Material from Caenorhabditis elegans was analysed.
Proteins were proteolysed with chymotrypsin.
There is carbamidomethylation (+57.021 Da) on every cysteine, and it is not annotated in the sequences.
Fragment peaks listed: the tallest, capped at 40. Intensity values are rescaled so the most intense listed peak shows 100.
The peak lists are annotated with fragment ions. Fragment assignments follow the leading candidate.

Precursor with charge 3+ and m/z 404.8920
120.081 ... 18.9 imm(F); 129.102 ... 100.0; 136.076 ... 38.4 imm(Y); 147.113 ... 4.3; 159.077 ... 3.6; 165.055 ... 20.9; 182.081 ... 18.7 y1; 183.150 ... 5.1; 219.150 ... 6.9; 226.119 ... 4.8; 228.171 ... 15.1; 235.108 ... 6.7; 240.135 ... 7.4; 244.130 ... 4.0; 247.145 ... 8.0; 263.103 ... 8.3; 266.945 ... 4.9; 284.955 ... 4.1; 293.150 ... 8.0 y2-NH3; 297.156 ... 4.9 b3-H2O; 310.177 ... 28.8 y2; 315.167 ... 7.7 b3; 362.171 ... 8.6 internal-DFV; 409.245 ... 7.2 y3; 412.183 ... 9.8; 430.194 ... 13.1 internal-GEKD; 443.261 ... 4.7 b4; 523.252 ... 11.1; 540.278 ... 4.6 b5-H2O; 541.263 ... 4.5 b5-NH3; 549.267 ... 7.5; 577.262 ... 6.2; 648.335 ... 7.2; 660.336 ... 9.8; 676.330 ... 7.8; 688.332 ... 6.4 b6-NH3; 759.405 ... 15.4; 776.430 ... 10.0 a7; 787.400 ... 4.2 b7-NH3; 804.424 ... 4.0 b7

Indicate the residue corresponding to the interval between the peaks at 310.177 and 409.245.
Peak-to-peak difference 99.068; matches valine (V), residue mass 99.068.

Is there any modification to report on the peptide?
No modification to report.

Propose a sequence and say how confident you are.
1. KGEKDFVVKY, confident

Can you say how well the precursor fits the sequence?
The mass error is -0.7 ppm, as the calculated m/z is 404.8923.

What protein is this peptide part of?
Translocon-associated protein subunit alpha (trap-1, Q95XT5), residues 82 to 91.

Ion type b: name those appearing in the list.
b3, b4 and b7.

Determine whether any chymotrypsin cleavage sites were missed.
1, on the C-terminal side of F6.